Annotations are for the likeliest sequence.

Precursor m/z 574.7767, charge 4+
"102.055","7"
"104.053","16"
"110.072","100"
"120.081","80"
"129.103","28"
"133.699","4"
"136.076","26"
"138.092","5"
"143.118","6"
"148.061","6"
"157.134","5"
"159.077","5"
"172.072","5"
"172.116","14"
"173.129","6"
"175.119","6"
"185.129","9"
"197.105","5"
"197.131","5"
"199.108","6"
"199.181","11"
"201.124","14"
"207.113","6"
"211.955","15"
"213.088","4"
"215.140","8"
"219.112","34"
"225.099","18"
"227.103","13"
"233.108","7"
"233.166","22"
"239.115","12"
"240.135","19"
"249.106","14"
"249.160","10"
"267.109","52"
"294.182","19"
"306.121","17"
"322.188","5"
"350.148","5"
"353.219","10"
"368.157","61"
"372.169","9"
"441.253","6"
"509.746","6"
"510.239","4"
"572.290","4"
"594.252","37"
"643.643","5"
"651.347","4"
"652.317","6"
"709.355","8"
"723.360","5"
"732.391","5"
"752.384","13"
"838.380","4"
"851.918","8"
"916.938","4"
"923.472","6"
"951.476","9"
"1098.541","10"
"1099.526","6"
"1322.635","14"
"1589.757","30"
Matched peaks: y2 +FK = 294.182, y3 +F = 441.253, y4 +M = 572.290, y5 +H = 709.355, y7 +LE = 951.476, y8 +F = 1098.541, y10 +SH = 1322.635, y13 +N[Ammonia-loss]GI = 1589.757, y14 2+ +I = 851.918, y16 3+ +PE = 643.643, b2 +HE = 267.109, b3 +T = 368.157, b4 2+ +P = 233.108, b5 +E = 594.252, y1-H2O = 129.103, b3-H2O = 350.148, a2 = 239.115, IS-CO internal = 173.129, SH-CO internal = 197.105, TP internal = 199.108, IS internal = 201.124, SH internal = 225.099, PE internal = 227.103, SHF internal = 372.169, imm(E) = 102.055, imm(M) = 104.053, imm(H) = 110.072, imm(F) = 120.081
Rank 1: HETPEIN[Ammonia-loss]GISHFLEHMFFK
Posterior probability: 70%
Alternative assignments: anything else, 30%
Measured neutral mass: 2295.078 Da

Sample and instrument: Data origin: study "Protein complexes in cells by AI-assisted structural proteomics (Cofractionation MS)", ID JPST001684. Sample from Bacillus subtilis subsp. subtilis str. 168. The sample: strain: 168. The digestion used trypsin. For these measurements the instrument was Q Exactive.